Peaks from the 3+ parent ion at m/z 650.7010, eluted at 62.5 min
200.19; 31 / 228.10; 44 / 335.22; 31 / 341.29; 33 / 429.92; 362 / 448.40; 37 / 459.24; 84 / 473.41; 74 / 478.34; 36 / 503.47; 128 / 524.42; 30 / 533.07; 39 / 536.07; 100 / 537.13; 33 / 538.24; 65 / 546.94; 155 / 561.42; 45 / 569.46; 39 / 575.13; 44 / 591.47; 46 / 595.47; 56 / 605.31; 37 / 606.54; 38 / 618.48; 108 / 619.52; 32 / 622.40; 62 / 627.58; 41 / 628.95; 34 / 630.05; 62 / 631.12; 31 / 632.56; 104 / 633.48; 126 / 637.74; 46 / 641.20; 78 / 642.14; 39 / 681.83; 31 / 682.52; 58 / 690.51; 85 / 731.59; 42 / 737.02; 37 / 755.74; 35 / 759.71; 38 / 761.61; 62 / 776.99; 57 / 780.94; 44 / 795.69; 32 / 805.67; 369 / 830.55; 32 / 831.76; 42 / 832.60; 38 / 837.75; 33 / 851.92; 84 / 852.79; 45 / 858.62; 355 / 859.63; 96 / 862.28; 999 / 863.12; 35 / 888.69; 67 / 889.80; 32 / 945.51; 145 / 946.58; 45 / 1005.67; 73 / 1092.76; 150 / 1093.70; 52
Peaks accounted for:
* 200.19 = a2+
* 341.29 = b3+
* 429.92 = y8++
* 473.41 = b8++
* 478.34 = y4+
* 503.47 = y9++
* 546.94 = b9++
* 561.42 = b5+
* 591.47 = y5+
* 595.47 = b10++
* 690.51 = y6+
* 737.02 = b13++
* 761.61 = y7+
* 776.99 = y13++
* 805.67 = y14++
* 858.62 = y8+
* 859.63 = y8+ 13C
* 862.28 = y15++
* 945.51 = b8+
* 946.58 = b8+ 13C
* 1005.67 = y9+
* 1092.76 = b9+
* 1093.70 = b9+ 13C
Ranked matches:
- [Carbamidomethyl]-GIIGYRDIFPAVLSLMK, likely, 70%
Measured neutral mass: 1949.081 Da

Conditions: The biological source of the sample is Bacillus subtilis subsp. subtilis str. 168. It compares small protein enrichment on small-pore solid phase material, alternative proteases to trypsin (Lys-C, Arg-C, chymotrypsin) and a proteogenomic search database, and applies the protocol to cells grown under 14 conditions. Sample conditions: strain: 168 trp+; material: cells (intracellular proteins); extract: Lys-C digest; method: LTQ Orbitrap Elite, CID. Proteolytic enzyme: trypsin. The fragmentation method was CID. Fragments were measured at unit resolution, so match them within 0.5 m/z.